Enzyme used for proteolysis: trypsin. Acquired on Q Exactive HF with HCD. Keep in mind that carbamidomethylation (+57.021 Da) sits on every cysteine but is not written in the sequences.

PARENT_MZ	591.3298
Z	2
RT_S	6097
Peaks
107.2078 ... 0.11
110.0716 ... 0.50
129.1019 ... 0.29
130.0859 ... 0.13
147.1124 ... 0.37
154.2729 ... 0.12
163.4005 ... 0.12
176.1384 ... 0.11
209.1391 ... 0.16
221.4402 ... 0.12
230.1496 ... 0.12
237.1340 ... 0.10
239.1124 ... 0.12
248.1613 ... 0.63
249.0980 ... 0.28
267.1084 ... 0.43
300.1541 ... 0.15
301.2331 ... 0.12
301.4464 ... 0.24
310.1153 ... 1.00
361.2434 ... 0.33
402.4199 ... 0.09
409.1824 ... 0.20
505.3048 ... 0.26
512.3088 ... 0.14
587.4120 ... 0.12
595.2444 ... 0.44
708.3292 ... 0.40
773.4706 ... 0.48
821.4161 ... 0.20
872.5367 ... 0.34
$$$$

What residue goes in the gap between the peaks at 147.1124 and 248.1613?
The distance between the peaks is 101.0489, which fits the residue mass of threonine (T), 101.0477.

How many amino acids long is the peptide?
It contains 10 residues.

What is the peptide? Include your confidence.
{"(+43.01)-EHVADLLLTK": "fairly confident"}

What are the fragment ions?
y1 = 147.1124, y2 = 248.1613, y3 = 361.2434, y5 = 587.4120, y7 = 773.4706, y8 = 872.5367, y9 2+ = 505.3048, b2 = 310.1153, b3 = 409.1824, b5 = 595.2444, b6 = 708.3292, b7 = 821.4161, y1-H2O = 129.1019, y1-NH3 = 130.0859, y2-H2O = 230.1496, internal HV-CO = 209.1391, internal HV = 237.1340, internal ADL = 300.1541, imm(H) = 110.0716

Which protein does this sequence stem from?
Orosomucoid 1 (ORM1, A0A8D1M5U1), residues 114 to 123 (not unique: other genes encoding it, 4).

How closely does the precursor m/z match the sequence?
Since the calculated m/z is 591.3299, the error works out to -0.1 ppm.